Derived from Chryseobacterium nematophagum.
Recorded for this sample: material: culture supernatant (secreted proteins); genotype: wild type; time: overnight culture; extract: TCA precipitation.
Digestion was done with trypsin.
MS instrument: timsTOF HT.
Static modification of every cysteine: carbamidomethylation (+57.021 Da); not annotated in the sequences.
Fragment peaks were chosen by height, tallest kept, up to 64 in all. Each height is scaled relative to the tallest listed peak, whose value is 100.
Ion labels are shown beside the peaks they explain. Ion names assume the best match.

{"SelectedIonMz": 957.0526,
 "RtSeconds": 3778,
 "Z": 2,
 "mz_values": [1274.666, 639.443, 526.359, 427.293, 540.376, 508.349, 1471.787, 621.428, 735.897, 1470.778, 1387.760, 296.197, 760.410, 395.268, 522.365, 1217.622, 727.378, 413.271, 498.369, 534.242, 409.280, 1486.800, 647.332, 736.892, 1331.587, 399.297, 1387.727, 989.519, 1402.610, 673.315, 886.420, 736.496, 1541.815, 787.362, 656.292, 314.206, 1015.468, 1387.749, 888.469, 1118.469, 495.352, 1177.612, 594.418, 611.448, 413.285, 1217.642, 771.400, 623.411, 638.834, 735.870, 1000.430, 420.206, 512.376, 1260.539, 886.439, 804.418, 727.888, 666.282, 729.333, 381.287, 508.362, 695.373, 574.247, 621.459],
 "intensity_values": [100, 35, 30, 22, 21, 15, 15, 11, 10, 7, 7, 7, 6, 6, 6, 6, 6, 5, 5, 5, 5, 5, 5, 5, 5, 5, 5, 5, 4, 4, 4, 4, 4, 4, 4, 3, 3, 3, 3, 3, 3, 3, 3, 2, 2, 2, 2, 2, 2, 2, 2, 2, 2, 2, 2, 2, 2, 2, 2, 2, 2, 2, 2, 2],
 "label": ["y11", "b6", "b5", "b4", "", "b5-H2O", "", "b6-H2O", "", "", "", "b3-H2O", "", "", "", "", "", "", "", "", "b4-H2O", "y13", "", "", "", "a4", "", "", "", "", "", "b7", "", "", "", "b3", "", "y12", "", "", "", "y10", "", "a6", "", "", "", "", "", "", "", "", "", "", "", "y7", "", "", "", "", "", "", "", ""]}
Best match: VTLIVLPPIYSNVLEDK
Match confidence: fairly high
Chemical formula: C90H149N19O26
Theoretical neutral mass: 1912.0921 Da
Precursor error: -0.8 ppm
Explained intensity: 55%
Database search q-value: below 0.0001
Residues whose order the peaks leave open: V1-L3, P8-Y10, S11-K17